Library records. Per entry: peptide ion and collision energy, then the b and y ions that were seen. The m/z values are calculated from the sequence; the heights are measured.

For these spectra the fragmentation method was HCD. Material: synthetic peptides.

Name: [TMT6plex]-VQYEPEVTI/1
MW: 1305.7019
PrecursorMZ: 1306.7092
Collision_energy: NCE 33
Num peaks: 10
329.239 260 b1
332.218 10 y3
457.297 450 b2
558.313 70 y5
620.361 350 b3
749.403 999 b4
846.456 50 b5
975.498 270 b6
1074.567 170 b7
1175.615 60 b8

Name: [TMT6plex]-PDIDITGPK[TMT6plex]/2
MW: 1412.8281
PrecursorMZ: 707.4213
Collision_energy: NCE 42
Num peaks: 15
316.202 50 y4²⁺
327.223 10 b1
376.276 180 y1
442.250 999 b2
473.328 380 y2
530.350 400 y3
555.334 90 b3
631.398 260 y4
670.361 729 b4
744.482 140 y5
783.445 100 b5
859.509 50 y6
884.493 50 b6
941.514 40 b7
972.593 30 y7

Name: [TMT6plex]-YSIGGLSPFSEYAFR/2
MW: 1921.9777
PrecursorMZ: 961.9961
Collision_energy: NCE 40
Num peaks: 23
175.119 709 y1
322.187 120 y2
393.234 889 b1
480.266 999 b2
556.288 509 y4
593.350 260 b3
650.371 260 b4
685.330 80 y5
707.393 609 b5
772.362 90 y6
820.477 430 b6
907.509 669 b7
919.431 40 y7
1016.484 300 y8
1103.516 150 y9
1151.630 50 b9
1216.600 50 y10
1238.662 40 b10
1273.621 110 y11
1330.643 320 y12
1367.704 70 b11
1443.727 100 y13
1530.768 240 b12

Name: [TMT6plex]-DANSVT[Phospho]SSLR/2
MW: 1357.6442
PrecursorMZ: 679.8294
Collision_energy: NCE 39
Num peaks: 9
175.119 999 y1
288.203 140 y2
345.197 579 b1
375.235 100 y3
416.234 180 b2
462.267 340 y4
530.277 310 b3
617.309 430 b4
716.378 130 b5

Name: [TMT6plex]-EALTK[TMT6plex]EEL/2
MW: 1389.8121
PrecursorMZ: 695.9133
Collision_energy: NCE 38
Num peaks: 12
132.102 20 y1
359.213 999 b1
430.250 709 b2
501.323 260 b5²⁺
543.334 579 b3
565.845 549 b6²⁺
630.366 689 b7²⁺
644.382 350 b4
747.445 240 y4
848.493 370 y5
961.577 180 y6
1032.614 330 y7

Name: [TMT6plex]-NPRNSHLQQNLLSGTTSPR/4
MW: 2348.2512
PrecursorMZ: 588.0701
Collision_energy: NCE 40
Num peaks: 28
175.119 400 y1
272.172 120 y2
299.187 30 b3²⁺
312.505 60 b6³⁺
344.213 90 b1
350.200 40 b7³⁺
356.209 70 b4²⁺
359.204 80 y3
392.886 250 b8³⁺
399.725 40 b5²⁺
435.572 220 b9³⁺
460.251 170 y4
468.254 899 b6²⁺
473.587 190 b10³⁺
524.796 529 b7²⁺
561.299 120 y5
588.825 869 b8²⁺
618.321 290 y6
652.855 320 b9²⁺
669.356 50 y18³⁺
705.353 999 y7
709.876 859 b10²⁺
766.418 120 b11²⁺
798.442 50 b5
818.437 420 y8
931.521 50 y9
935.501 70 b6
1048.585 50 b7